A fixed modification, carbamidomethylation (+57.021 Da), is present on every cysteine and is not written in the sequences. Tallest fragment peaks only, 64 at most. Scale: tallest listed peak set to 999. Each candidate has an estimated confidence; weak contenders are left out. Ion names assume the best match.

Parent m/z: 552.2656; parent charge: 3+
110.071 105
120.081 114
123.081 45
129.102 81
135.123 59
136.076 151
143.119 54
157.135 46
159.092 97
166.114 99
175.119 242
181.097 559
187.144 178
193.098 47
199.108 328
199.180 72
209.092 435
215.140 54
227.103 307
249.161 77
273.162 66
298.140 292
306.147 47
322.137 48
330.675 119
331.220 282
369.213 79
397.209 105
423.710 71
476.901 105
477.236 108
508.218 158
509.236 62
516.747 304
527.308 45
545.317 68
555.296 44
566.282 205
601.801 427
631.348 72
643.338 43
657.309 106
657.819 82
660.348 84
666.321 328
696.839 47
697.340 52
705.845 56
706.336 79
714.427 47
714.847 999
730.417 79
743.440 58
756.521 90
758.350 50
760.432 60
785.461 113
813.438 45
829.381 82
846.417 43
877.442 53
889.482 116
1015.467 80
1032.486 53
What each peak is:
ion	m/z
y1+	175.12
y2+	331.22
y2++	166.11
y4+	545.32
y4++	273.16
y5+	660.35
y5++	330.68
y7++	423.71
y8+	1032.49
y8++	516.75
y9++	566.28
y10++	601.80
y11++	666.32
y12++	714.85
y12+++	476.90
b2+	227.10
y4-H2O+	527.31
y6-NH3+	758.35
y7-NH3+	829.38
y8-NH3+	1015.47
y12-H2O++	705.85
y12-NH3++	706.34
b2-H2O+	209.09
b3-H2O+	306.15
a2+	199.11
internal-PEA	298.14
internal-PEAV	397.21
imm. W	159.09
y12+++ isotope	477.24
Rank 1: EPPEAVWADDVDRR
Match probability: 99%
Mods: none; Elemental formula: C71H107N21O25; Theoretical neutral mass: 1653.7747 Da; Precursor error: +0.2 ppm; Intensity explained: 64%; Bond coverage: 10 of 13; From protein: Pyruvate kinase PKLR (Pklr, P53657); Position in protein: 519-532; Species: Mus musculus; Measured neutral mass: 1653.775 Da

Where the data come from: The origin of the sample is Mus musculus. Conditions of this sample: material: liver; genotype: Acsf3 knockdown (sh-Acsf3); time: 21 hour; extract: anti-malonyl-lysine antibody enrichment; spike-in: heavy SILAC liver reference mix. The proteins had been digested by trypsin. Run on Orbitrap Exploris 480, fragmented with HCD.